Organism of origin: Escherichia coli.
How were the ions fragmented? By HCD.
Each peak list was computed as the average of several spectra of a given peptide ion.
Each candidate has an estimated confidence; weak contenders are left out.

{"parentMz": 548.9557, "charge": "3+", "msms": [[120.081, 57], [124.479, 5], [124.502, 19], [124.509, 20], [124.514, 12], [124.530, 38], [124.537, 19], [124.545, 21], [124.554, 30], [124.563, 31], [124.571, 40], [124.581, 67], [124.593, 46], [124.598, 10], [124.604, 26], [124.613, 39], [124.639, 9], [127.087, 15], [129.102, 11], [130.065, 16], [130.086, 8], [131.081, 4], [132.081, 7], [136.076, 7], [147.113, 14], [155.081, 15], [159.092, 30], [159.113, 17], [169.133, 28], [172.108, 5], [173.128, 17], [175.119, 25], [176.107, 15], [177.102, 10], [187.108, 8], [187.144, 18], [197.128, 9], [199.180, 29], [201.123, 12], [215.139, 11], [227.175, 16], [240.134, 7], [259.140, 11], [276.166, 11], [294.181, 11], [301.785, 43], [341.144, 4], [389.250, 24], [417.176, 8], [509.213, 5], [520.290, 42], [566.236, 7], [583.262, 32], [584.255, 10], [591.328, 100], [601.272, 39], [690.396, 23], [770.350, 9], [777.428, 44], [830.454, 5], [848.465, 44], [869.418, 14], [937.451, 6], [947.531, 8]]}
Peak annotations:
m/z 175.119: y_1 +R
m/z 276.166: y_2 +T
m/z 389.250: y_3 +I
m/z 520.290: y_4 +M
m/z 591.328: y_5 +A
m/z 690.396: y_6 +V
m/z 777.428: y_7 +S
m/z 848.465: y_8 +A
m/z 947.531: y_9 +V
m/z 601.272: b_6
m/z 259.140: y_2-17
m/z 830.454: y_8-18
m/z 341.144: b_4-17
m/z 583.262: b_6-18
m/z 937.451: b_10-18
m/z 172.108: a_2
m/z 159.092: imm. W
m/z 584.255: b_6-18+i
Peptide call: QAGTWGPVASVAMITR, probability 99%
Share of listed intensity explained: 35%
Protein match: Glucose-6-phosphate 1-dehydrogenase (zwf, P0AC53)
Protein positions: 467-482
Taxon: Escherichia coli